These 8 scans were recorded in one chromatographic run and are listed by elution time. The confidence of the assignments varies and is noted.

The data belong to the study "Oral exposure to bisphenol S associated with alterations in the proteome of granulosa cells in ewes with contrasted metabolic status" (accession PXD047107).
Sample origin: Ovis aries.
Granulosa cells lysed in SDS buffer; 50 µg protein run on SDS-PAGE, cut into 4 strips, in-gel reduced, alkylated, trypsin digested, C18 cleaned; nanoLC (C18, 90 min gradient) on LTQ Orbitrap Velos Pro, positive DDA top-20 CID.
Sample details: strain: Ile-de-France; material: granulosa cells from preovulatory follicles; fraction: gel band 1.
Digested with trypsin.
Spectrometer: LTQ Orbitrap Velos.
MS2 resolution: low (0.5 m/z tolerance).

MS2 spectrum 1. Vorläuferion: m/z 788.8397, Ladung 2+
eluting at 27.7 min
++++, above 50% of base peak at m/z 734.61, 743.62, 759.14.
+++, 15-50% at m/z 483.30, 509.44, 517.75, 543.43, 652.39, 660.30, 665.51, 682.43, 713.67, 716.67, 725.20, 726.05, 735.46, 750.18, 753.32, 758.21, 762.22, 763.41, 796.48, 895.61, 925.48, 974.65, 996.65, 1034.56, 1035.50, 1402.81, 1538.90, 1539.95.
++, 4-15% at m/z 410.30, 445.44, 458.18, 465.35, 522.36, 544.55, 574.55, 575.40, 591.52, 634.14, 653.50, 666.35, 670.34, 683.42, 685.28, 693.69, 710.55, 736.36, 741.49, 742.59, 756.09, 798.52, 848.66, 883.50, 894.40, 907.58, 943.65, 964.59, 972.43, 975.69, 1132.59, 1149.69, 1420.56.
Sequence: unknown

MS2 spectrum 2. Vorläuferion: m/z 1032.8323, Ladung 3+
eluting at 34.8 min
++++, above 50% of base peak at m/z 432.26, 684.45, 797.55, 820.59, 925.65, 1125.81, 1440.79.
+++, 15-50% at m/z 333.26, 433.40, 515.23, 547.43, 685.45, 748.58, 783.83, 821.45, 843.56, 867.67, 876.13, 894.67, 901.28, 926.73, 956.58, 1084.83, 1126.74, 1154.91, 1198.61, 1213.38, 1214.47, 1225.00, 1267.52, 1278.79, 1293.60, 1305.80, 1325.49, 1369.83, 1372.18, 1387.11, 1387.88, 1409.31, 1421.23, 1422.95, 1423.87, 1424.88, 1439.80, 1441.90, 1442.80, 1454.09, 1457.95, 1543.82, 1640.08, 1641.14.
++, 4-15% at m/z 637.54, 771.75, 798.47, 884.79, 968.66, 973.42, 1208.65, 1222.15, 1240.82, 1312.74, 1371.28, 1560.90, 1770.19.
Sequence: QKVGQLEEQC(+57.02)QEPC(+71.04)QDTVKIHDVTGR
Confidence in the match: moderate, 70%
Matched peaks:
  333.26 y3
  432.26 y4
  433.40 y4 isotope
  515.23 y13+++
  547.43 y5
  637.54 b6-NH3
  684.45 y6
  685.45 y6 isotope
  797.55 y7
  798.47 y7 isotope
  820.59 y14++
  876.13 y15-H2O++
  894.67 b8-H2O
  925.65 y8
  926.73 y8 isotope
  1125.81 y10
  1126.74 y10 isotope
  1213.38 y20-H2O++
  1222.15 y20++
  1240.82 y11
  1278.79 y21++
  1371.28 y23++
  1439.80 b12-H2O
  1440.79 b12-NH3
  1441.90 b12-NH3 isotope
  1640.08 y14

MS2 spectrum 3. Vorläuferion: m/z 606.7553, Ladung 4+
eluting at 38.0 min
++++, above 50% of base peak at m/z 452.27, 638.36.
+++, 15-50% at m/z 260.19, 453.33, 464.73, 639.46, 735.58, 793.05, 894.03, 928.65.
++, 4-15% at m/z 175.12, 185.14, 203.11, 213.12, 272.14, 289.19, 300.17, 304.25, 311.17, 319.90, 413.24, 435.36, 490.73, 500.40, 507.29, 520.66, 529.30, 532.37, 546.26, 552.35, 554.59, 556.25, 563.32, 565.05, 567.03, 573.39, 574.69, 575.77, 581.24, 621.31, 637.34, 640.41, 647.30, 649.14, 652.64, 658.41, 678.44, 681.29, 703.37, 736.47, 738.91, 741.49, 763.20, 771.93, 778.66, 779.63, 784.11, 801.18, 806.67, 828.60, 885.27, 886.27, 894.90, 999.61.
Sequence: none found

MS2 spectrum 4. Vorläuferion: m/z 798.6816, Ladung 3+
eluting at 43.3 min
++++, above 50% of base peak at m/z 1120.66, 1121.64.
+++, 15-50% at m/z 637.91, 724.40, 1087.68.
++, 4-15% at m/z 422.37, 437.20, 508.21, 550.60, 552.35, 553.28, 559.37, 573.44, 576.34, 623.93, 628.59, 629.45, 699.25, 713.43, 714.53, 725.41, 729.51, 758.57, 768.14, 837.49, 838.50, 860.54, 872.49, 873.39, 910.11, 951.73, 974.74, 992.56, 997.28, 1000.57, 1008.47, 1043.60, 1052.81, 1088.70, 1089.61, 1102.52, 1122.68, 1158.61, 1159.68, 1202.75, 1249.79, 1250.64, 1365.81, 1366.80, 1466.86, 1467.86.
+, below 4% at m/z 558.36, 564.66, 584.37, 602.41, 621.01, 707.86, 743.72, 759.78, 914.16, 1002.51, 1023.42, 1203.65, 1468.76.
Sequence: GTDKC(+71.04)AC(+57.02)SNHEPYFGYAGAFK
Confidence in the match: moderate, 65%
Matched peaks:
  422.37 y4
  558.36 b5-H2O
  559.37 b5-NH3
  573.44 b10++
  576.34 b5
  637.91 b11++
  713.43 y7
  714.53 y7 isotope
  768.14 b13++
  860.54 y8
  910.11 y16++
  997.28 y17++
  1008.47 b9
  1120.66 y10
  1121.64 y10 isotope
  1249.79 y11
  1250.64 y11 isotope

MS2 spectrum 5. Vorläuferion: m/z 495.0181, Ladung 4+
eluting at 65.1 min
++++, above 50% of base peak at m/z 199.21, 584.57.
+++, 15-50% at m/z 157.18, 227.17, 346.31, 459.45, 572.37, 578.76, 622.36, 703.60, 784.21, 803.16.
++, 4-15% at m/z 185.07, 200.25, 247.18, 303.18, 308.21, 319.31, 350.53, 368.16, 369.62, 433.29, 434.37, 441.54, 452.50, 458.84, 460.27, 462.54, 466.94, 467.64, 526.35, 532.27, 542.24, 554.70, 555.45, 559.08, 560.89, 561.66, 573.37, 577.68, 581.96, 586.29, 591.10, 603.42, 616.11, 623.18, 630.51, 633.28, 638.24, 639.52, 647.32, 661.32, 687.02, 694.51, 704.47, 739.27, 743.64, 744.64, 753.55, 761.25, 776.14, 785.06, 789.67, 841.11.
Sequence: IIALGHSGFEVDKLIAQK and a calcium ion in place of two protons (+37.947 Da), position not fixed by the fragments
Confidence in the match: strong, 90%
Matched peaks:
  199.21 a2
  227.17 b2
  346.31 y3
  459.45 y4
  460.27 y4 isotope
  532.27 b10++ or y9-H2O++
  560.89 y15+++
  572.37 y5
  573.37 y5 isotope
  581.96 b11++
  584.57 y16+++
  622.36 y17+++
  639.52 b12++
  687.02 y12++
  703.60 b13++
  784.21 y14++

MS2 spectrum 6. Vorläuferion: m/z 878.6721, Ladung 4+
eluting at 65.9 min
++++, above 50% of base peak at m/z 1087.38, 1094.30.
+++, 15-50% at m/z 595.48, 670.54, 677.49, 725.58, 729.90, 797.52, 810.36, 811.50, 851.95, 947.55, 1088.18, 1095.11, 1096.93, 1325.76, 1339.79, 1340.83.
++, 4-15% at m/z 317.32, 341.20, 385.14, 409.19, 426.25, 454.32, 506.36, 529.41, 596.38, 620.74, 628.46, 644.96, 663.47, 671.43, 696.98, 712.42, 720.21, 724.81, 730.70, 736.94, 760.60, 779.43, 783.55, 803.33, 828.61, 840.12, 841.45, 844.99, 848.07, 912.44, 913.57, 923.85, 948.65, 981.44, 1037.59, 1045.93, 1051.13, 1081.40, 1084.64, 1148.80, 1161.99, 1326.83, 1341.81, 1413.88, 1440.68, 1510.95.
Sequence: no peptide assigned

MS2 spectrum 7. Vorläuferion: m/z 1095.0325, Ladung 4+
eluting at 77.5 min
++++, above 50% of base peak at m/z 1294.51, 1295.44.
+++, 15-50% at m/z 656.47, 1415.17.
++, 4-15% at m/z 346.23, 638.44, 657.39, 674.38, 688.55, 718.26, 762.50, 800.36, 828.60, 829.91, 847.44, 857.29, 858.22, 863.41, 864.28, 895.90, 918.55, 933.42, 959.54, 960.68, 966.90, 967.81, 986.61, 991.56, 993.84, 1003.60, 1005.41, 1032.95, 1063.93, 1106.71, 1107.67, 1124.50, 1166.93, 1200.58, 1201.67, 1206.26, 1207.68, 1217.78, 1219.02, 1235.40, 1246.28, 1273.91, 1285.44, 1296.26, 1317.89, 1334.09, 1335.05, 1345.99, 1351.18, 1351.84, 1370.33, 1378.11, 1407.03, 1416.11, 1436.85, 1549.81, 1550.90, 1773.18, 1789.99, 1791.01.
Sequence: TPFITNPGYDTGNGIQLPGTSGQQPSLGQQ(+0.98)MIFEEHGFRR
Confidence in the match: very weak, 35%
Also possible: TPFITNPGYDTGNGIQLPGTSGQQPSLGQ(+0.98)QMIFEEHGFRR [very weak, 35%]; TPFITNPGYDTGNGIQLPGTSGQQ(+0.98)PSLGQQMIFEEHGFRR [very weak, 5%]; TPFITNPGYDTGNGIQLPGTSGQ(+0.98)QPSLGQQMIFEEHGFRR [very weak, 5%]
Matched peaks for the leading candidate:
  346.23 b3
  656.47 b6-H2O
  674.38 b6
  718.26 b14++
  828.60 b8
  863.41 y23+++
  918.55 y15++
  966.90 y16++
  991.56 b9
  1106.71 b10
  1107.67 b10 isotope
  1207.68 b11
  1217.78 y21++
  1235.40 y34+++
  1246.28 y22++
  1294.51 y23++
  1351.18 y24++
  1415.17 y25++
  1789.99 b17

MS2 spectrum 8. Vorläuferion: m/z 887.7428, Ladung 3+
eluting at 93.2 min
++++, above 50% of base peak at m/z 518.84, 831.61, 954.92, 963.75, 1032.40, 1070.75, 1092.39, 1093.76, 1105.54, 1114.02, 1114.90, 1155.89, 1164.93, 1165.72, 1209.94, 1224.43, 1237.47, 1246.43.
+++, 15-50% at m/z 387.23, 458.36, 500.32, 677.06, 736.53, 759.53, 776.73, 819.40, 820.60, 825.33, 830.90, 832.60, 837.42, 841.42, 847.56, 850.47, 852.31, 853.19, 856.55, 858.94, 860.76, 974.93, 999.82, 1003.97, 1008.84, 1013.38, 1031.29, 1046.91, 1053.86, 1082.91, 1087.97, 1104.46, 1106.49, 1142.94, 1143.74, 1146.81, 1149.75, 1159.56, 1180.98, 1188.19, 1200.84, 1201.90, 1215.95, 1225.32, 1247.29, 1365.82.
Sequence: GIYTSDVFDLFPGTYQTLEMTPK, carrying a calcium ion in place of two protons (+37.947 Da) at an undetermined site
Confidence in the match: weak, 40%
Matched peaks:
  776.73 b14++
  819.40 y7
  1013.38 y17++
  1070.75 y18++
  1093.76 b19++
  1114.02 y19++
  1164.93 y20++
  1246.43 y21++
  1365.82 y12